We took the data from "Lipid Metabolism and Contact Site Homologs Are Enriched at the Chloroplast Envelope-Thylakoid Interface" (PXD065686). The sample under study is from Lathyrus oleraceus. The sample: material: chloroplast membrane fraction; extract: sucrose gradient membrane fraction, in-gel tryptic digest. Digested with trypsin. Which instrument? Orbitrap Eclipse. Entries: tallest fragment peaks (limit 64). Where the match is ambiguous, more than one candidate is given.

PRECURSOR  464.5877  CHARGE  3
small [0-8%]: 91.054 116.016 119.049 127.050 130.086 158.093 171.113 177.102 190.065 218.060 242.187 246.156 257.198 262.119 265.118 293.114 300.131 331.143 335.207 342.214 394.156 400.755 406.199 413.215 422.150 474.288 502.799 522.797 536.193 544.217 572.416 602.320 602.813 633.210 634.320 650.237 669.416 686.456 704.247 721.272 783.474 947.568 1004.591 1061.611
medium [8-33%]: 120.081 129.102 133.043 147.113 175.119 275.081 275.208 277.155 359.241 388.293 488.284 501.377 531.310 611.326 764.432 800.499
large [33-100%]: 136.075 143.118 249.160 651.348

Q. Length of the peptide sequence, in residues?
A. 13 residues in total.

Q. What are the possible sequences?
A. GLC(cam)GGFNNAILKK (very high, 99%)

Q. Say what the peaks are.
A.
120.08	immonium F
129.10	y1-H2O+
130.09	y1-NH3+
133.04	immonium C(cam)
143.12	a2+
147.11	y1+
171.11	b2+
257.20	y2-H2O+
262.12	int GGF
275.08	int C(cam)GG
275.21	y2+
300.13	int NNA
331.14	b3+
388.29	y3+
400.76	y7++
413.22	int NNAI
422.15	int C(cam)GGF
474.29	y8++
501.38	y4+
502.80	y9++
522.80	y10-NH3++
531.31	y10++
572.42	y5+
602.81	y11-NH3++
611.33	y11++
686.46	y6+
783.47	y7-NH3+
800.50	y7+
947.57	y8+
1004.59	y9+
1061.61	y10+
Probable co-eluting peptide: YLYEIAR/2 at m/z 464.25, with y1+ 175.12, y2+ 246.16, b2+ 277.16, y3+ 359.24, y4+ 488.28, y5+ 651.35, y6+ 764.43